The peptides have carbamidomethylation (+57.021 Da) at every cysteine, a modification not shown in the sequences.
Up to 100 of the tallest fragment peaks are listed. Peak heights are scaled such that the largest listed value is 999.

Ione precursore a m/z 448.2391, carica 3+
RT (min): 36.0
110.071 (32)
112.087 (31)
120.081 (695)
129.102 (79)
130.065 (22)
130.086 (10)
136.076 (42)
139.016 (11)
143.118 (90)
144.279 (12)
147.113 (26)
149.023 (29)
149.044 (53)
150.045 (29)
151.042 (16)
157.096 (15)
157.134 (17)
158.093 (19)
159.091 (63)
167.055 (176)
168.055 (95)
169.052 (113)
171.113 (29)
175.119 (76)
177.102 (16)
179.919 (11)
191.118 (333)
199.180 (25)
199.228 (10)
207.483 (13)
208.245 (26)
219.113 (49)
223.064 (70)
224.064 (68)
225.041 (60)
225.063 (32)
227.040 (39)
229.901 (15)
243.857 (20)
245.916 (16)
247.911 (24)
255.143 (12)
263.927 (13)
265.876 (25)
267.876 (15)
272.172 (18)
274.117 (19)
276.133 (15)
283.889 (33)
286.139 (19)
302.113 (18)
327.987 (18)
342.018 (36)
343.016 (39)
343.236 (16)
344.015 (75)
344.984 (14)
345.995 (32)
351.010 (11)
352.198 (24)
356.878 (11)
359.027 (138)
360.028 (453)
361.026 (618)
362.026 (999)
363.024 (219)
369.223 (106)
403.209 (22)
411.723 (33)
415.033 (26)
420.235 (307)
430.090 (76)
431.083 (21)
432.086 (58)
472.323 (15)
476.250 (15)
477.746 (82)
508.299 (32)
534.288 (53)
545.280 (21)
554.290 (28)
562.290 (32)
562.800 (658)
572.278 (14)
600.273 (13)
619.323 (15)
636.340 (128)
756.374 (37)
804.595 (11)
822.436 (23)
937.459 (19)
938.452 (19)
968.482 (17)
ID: AFGLDWQRPPR, almost certain
PTMs: none; Elemental formula: C62H91N19O15; Precursor mass error: +0.9 ppm; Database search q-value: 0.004; Measured neutral mass: 1341.695 Da; Specificity: one end was not made by the enzyme; Residues the ladder does not order: W6-R8
Ion assignments: imm R-NH3 at 112.09, imm F at 120.08, y1-NH3+ at 158.09, imm W at 159.09, y1+ at 175.12, a2+ at 191.12, b2+ at 219.11, y2-NH3+ at 255.14, y2+ at 272.17, b3+ at 276.13, internal-GLD at 286.14, y3-NH3+ at 352.20, y3+ at 369.22, y6-NH3++ at 411.72, y6++ at 420.24, y7++ at 477.75, y4-NH3+ at 508.30, y8++ at 534.29, y9-NH3++ at 554.29, y9++ at 562.80, y10++ at 636.34, y6-NH3+ at 822.44, y7-NH3+ at 937.46

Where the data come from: For digestion, trypsin was used. These are HCD spectra acquired on Q Exactive.